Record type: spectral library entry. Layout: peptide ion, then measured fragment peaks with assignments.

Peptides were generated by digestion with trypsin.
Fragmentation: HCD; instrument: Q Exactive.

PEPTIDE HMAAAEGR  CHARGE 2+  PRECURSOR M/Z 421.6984
60.057 34
63.342 301
70.066 830
72.082 81
74.061 112
84.045 388 E-H2O immonium
84.082 313
86.097 35
96.871 96
96.877 52
101.072 72
102.055 306 E immonium
104.053 89 M immonium
110.072 999 H immonium
127.087 41
129.103 393
130.087 179
138.067 42
147.113 472
158.093 78 y1-NH3
171.077 167
171.113 80
175.119 198 y1
182.045 40
187.071 68
193.109 526
199.107 59
204.135 33
215.114 41 y2-NH3
219.080 113
232.141 297 y2
241.111 151 a2
248.161 66
269.106 401 b2
309.166 35
322.133 87 b3-H2O
325.173 78
333.188 261
345.212 70
368.182 83
376.173 94
391.706 62
398.719 87
403.216 92
411.199 203
412.225 199
416.251 123
426.210 356
444.221 71
462.231 104
463.245 68
479.232 35
497.247 474
501.243 81
503.256 94 y5
519.253 175
532.272 36
574.294 748 y6
596.270 79
648.295 70
651.327 35
667.350 37
695.347 162
705.335 380 y7
Probability correct: 90%

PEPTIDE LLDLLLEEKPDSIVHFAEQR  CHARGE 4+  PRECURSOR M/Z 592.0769
173.129 35 int SI-CO
175.119 50 y1
185.128 41
199.181 999 a2
201.124 308 int SI
215.139 36 int LE-CO
227.176 388 b2
229.118 378 int LD
240.134 97
243.134 67 int LE
303.178 240 y2
342.203 654 b3
356.219 30 int LLE
372.176 48 int LEE
394.196 302 y6++
427.291 54 a4
432.220 39 y3
443.731 85 y7++
455.287 148 b4
500.273 30 y8++
503.257 199 y4
513.266 39
519.267 33 y13+++
543.789 138 y9++
556.272 82
562.278 28 y14+++
584.335 44
599.976 271 y15+++
601.301 28 y10++
637.670 294 y16+++
640.366 31 b11++
649.828 475 y11++
650.327 734 y5
675.368 144 y17+++
675.699 219 y17+++ M+1
697.347 28
705.371 26
707.701 51
713.370 35
713.708 768 y18+++
713.876 168 y12++
716.383 48
745.402 72
751.402 291 y19+++
769.397 91 y13-H2O++
778.398 211 y13++
787.387 432 y6
797.403 58
804.921 28
833.914 148 y14-H2O++
842.918 379 y14++
886.458 166 y7
899.460 470 y15++
912.463 34
918.974 34
919.474 48
956.003 154 y16++
1011.535 37
1086.579 53 y9
1124.615 45
1140.579 45
1253.660 64
1298.650 210 y11
1352.741 61
Probability correct: 99%

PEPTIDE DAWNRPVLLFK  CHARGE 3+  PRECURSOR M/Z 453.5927
96.045 26
96.872 27
99.056 73
114.056 31
120.081 353 F immonium
129.103 291 y1-H2O
130.066 42
130.087 163 y1-NH3
132.081 51
136.076 40
141.066 154
142.050 26
144.077 24
147.113 310 y1
159.077 999 a2
159.092 473 W immonium
169.061 40 b2-H2O
170.060 56
175.119 50
185.165 29
187.072 241 b2
187.087 53
197.129 35 int PV
201.123 21
230.130 29
242.187 40
257.162 24
268.108 33
271.152 24 int NR
276.171 48 y2-H2O
294.181 298 y2
310.214 21 y5++
327.146 69
341.255 21
345.225 64
369.250 34
383.723 29
385.894 106
407.266 74 y3
436.789 43 y7++
440.263 29
457.230 65 int WNR
485.300 36 y8-NH3++
493.812 537 y8++
499.296 23
520.351 65 y4
567.366 25
578.338 72 y9-NH3++
580.356 51
586.851 812 y9++
621.314 47
622.382 38
622.871 42
627.361 46
653.354 34
666.433 29
693.441 113
716.469 54 y6
766.435 104
840.515 56
851.523 54
879.521 226
998.595 41
1026.588 96
Probability correct: 99%

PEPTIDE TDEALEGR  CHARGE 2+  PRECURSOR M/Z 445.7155
63.770 151
70.066 553
72.082 999
74.061 373 a1
84.045 271 E-H2O immonium
84.082 81
86.097 503 L/I immonium
96.872 68
101.071 234
102.055 116 E immonium
120.081 68
129.066 132
129.103 784
141.102 121
145.097 70
157.097 425
169.097 62
171.077 290
173.129 99
175.119 242 y1
183.113 69
189.087 365 a2
199.072 62 b2-H2O
201.088 62
201.124 209
211.145 109
215.139 56
217.082 643 b2
232.141 292 y2
235.621 56
243.134 62
245.077 93
246.156 471
256.153 73
256.164 78
299.651 75
300.179 97
328.115 84 b3-H2O
343.207 57
346.125 132 b3
349.183 73
359.029 183
361.183 294 y3
391.190 62
417.222 53
428.252 53
432.219 122
436.713 64 prec-H2O++
437.216 202
474.267 316 y4
511.299 105
513.787 81
533.268 343
545.304 495 y5
551.226 118
560.976 123
598.297 54
599.356 161
634.315 714
656.335 69 y6-H2O
664.307 119
674.348 538 y6
733.382 231
789.371 106 y7
Probability correct: 99%

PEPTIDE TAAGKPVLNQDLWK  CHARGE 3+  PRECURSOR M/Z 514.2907
110.072 82
120.081 181
129.102 999 y1-H2O
130.086 87 y1-NH3
136.076 182
143.118 128
145.097 969 a2
147.113 139 y1
157.134 72
159.092 138 W immonium
169.134 91
173.092 469 b2
175.119 192
183.112 65
184.072 63
185.129 54
185.165 55
186.124 327
197.129 90
199.181 96
201.123 140
212.066 79
229.093 83
229.118 227
244.092 54
257.161 106 int AGK
263.139 76
272.172 85
288.202 122
328.188 148
333.193 85 y2
343.203 270
361.183 58
366.214 92
399.710 60
400.206 62
403.188 69
403.530 69
444.217 105
446.282 69 y3
476.210 193
497.248 58
540.290 60
556.808 158 y9++
559.315 71
576.290 61
588.349 79
589.293 253
620.856 75 y10++
649.370 79 y11++
662.296 53
667.338 68 int PVLNQD
684.888 252 y12++
685.397 612
702.380 194
705.336 56
720.409 79 y13++
720.905 86 y13++ M+1
798.413 111
801.449 120
803.402 119 y6
804.404 149
916.483 185 y7
1112.610 520 y9
Probability correct: 99%